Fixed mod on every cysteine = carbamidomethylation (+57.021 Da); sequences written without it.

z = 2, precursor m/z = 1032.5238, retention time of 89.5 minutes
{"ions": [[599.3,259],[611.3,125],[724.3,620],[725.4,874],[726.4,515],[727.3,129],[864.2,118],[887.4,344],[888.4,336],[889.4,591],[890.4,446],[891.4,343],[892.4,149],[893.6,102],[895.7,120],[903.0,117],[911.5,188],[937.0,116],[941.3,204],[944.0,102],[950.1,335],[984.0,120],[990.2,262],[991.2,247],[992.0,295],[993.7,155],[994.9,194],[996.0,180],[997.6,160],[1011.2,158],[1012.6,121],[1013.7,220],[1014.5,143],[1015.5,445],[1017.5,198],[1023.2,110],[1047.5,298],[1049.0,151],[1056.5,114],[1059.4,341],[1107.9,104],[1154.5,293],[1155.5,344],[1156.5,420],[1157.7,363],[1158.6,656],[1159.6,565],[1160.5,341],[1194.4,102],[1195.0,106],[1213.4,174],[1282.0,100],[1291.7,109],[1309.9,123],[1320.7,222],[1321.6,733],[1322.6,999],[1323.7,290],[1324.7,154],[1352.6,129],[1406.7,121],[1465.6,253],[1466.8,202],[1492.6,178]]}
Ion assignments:
* 599.3 = y(5)
* 1047.5 = y(9)
* 1160.5 = y(10) +L
* 1291.7 = y(11) +M
* 1406.7 = y(12) +D
* 1017.5 = b(9)
* 1352.6 = b(12) +GYD
* 1465.6 = b(13) +I
* 1056.5 = b(10)-18
* 1466.8 = b(13) iso1
Proposed sequence: MIQAVDDMLGYDIPELLK
Confidence in the match: 90%
PTMs: none | Molecular formula: C92H150N20O29S2 | Error: +0.6 ppm | Matched intensity: 12% | Bonds covered: 6 of 17 | Precursor neutral mass: 2063.033 Da

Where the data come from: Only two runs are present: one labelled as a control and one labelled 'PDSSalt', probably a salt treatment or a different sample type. The peptides result from digestion with trypsin. Fragment ions were generated by CID. Fragment tolerance: 0.5 m/z.